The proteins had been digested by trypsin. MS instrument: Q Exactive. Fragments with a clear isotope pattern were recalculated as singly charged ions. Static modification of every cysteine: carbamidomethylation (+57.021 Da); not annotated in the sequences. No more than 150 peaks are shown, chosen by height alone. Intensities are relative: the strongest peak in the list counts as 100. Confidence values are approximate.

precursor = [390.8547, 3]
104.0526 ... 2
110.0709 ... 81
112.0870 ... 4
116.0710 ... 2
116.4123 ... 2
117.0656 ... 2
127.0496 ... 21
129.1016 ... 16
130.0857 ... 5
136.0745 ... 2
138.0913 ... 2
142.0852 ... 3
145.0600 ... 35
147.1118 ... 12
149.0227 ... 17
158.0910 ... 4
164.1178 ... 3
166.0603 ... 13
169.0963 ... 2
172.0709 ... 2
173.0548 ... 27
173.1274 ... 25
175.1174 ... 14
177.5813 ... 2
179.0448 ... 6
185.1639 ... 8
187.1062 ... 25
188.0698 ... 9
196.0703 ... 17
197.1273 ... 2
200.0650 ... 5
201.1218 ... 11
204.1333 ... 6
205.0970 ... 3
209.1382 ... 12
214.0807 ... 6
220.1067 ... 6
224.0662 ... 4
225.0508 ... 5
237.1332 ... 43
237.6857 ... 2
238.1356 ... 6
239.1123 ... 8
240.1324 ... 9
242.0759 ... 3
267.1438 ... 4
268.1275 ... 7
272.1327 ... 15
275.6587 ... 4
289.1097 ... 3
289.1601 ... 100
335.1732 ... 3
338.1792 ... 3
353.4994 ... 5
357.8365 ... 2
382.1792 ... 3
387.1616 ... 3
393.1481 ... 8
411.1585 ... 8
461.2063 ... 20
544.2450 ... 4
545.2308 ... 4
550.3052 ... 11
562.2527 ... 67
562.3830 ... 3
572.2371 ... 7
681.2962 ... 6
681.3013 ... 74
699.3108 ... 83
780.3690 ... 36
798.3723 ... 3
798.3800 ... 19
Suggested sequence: DGSIVHTGDNR (very strong, 99%)
Elemental formula: C46H75N17O19 | Error: -0.2 ppm | Explained intensity: 71% | Bonds covered: 7 of 10 | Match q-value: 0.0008 | Order not shown by the fragments: D1-G2, S3-I4, G8-D9
What each peak is:
H immonium 110.0709
R-NH3 immonium 112.0870
a2 145.0600
y1-NH3 158.0910
b2 173.0548
int. SI-CO 173.1274
y1 175.1174
int. SI 201.1218
int. VH-CO 209.1382
int. VH 237.1332
int. VH iso1 238.1356
int. HT 239.1123
b3-H2O 242.0759
y2-NH3 272.1327
y2 289.1601
int. VHT 338.1792
y3-NH3 387.1616
int. HTGD 411.1585
y4 461.2063
y5-H2O 544.2450
y5-NH3 545.2308
y5 562.2527
y6-H2O 681.3013
y6 699.3108
y7-H2O 780.3690
y7 798.3800